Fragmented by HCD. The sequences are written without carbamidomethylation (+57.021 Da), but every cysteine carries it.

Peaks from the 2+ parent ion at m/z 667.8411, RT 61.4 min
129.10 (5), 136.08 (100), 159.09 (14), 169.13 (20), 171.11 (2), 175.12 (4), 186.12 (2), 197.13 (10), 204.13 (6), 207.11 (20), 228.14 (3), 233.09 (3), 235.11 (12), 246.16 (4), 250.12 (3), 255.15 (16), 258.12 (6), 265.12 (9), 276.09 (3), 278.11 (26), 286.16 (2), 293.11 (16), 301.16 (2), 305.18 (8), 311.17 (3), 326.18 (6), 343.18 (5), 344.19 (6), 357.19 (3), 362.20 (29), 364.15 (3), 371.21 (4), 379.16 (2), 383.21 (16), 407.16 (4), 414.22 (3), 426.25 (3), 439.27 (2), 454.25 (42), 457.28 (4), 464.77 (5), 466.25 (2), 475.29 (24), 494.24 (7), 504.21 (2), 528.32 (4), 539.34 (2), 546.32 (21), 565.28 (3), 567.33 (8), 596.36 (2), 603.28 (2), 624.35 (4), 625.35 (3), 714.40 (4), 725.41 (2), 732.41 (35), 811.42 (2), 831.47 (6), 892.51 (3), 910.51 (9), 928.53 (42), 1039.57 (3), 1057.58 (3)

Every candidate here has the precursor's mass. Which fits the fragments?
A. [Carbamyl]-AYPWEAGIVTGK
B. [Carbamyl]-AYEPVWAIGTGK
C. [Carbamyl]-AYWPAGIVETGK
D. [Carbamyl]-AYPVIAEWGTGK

B, i.e. [Carbamyl]-AYEPVWAIGTGK. How many b and y ions does each candidate match? 4 for A, 13 for B, 4 for C and 5 for D.

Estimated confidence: 0.99
Fragment matches:
| m/z | ion |
|---|---|
| 129.10 | y1-H2O |
| 136.08 | immonium Y |
| 159.09 | immonium W |
| 169.13 | internal PV-CO |
| 171.11 | internal IG |
| 186.12 | y2-H2O |
| 197.13 | internal PV |
| 204.13 | y2 |
| 250.12 | a2 |
| 258.12 | internal WA |
| 265.12 | internal YE-CO |
| 278.11 | b2 |
| 286.16 | internal VW |
| 293.11 | internal YE |
| 305.18 | y3 |
| 344.19 | y4-H2O |
| 357.19 | internal VWA |
| 362.20 | y4 |
| 371.21 | internal WAI |
| 379.16 | a3 |
| 383.21 | internal PVW |
| 407.16 | b3 |
| 454.25 | internal PVWA |
| 457.28 | y5-H2O |
| 464.77 | y9++ |
| 475.29 | y5 |
| 504.21 | b4 |
| 528.32 | y6-H2O |
| 546.32 | y6 |
| 567.33 | internal PVWAI |
| 603.28 | b5 |
| 624.35 | internal PVWAIG |
| 714.40 | y7-H2O |
| 732.41 | y7 |
| 831.47 | y8 |
| 910.51 | y9-H2O |
| 928.53 | y9 |